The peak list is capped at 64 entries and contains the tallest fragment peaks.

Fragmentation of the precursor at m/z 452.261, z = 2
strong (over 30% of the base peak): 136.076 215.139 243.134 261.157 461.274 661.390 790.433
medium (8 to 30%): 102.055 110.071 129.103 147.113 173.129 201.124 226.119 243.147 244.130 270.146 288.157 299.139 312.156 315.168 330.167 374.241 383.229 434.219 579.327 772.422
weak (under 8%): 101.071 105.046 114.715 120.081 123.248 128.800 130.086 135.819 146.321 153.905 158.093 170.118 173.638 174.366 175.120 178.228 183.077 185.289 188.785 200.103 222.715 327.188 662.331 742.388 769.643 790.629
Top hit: IESISLNK
Posterior probability: 0.99
Close rivals: none found
Modified residues: none
Molecular formula: C39H70N10O14
Theoretical neutral mass: 902.5073 Da
Bond coverage: 7 of 7
Protein: LCCL domain-containing protein (PBANKA_1300700, A0A509API0)
Location: 839-846
Protein's organism: Plasmodium berghei
Measured neutral mass: 902.507 Da
Fragment assignments:
mz,ion
147.113,y(1)
261.157,y(2)
374.241,y(3)
461.274,y(4)
661.390,y(6)
790.433,y(7)
243.134,b(2)
330.167,b(3)
129.103,y(1)-H2O
130.086,y(1)-NH3
243.147,y(2)-H2O
244.130,y(2)-NH3
772.422,y(7)-H2O
312.156,b(3)-H2O
215.139,a(2)
173.129,internal SI-CO
201.124,internal SI
270.146,internal SIS-H2O
288.157,internal SIS
315.168,internal SLN
102.055,Imm-E

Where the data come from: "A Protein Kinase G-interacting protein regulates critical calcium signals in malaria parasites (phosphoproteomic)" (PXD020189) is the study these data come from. Sample from Plasmodium berghei ANKA. Sample conditions: strain: ANKA. Peptides were produced with trypsin as the protease. Spectra were acquired on Orbitrap Fusion Lumos.